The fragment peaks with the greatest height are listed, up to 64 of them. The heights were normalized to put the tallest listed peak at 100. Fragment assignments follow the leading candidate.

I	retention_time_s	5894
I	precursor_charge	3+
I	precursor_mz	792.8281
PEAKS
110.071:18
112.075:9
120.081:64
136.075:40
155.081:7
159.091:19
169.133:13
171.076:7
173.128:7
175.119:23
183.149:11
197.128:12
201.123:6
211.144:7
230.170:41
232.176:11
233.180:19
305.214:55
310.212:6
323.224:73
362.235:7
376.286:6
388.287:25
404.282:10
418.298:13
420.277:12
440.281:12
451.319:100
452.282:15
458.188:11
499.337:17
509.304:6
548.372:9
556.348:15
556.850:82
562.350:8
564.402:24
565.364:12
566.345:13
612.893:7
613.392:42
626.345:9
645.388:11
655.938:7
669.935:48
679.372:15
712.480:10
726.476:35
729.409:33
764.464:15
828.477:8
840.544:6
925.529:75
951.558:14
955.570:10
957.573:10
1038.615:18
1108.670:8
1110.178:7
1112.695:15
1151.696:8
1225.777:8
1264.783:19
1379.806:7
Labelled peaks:
m/z 451.32: y1 +K[TMTpro]
m/z 566.35: y2 +D
m/z 729.41: y3 +Y
m/z 828.48: y4 +V
m/z 925.53: y5 +P
m/z 1038.62: y6 +L
m/z 1151.70: y7 +I
m/z 1264.78: y8 +I
m/z 1379.81: y9 +N[Deamidated]
m/z 452.28: b1 +[TMTpro]-F
m/z 565.36: b2 +L
m/z 499.34: b3^2 +K[TMTpro]
m/z 1112.70: b4 +N[Deamidated]
m/z 556.85: b4^2
m/z 1225.78: b5 +I
m/z 613.39: b5^2
m/z 669.94: b6^2 +I
m/z 726.48: b7^2 +L
m/z 169.13: int(PV-CO)
m/z 183.15: int(LP-CO)
m/z 197.13: int(PV)
m/z 211.14: int(LP)
m/z 310.21: int(LPV)
m/z 120.08: immonium F
m/z 136.08: immonium Y
m/z 305.21: intact tag
Interpretation: [TMTpro]-FLK[TMTpro]N[Deamidated]IILPVYDK[TMTpro]
Probability: 99%
Lower-ranked matches: -
Mods: a TMTpro tag on the N-terminus, a TMTpro tag on K3, deamidation on N4 and a TMTpro tag on K12 | Calculated monoisotopic mass: 2375.4650 Da | Precursor mass error: -1.1 ppm | Cleavages seen: 11 of 11 | Species: Homo sapiens | Measured neutral mass: 2375.462 Da | Order not fixed by the main ion series: none

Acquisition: Sampled organism(s): Homo sapiens. Enzymatic digestion was performed using trypsin. MS2 spectra: HCD, acquired on Orbitrap Exploris 480.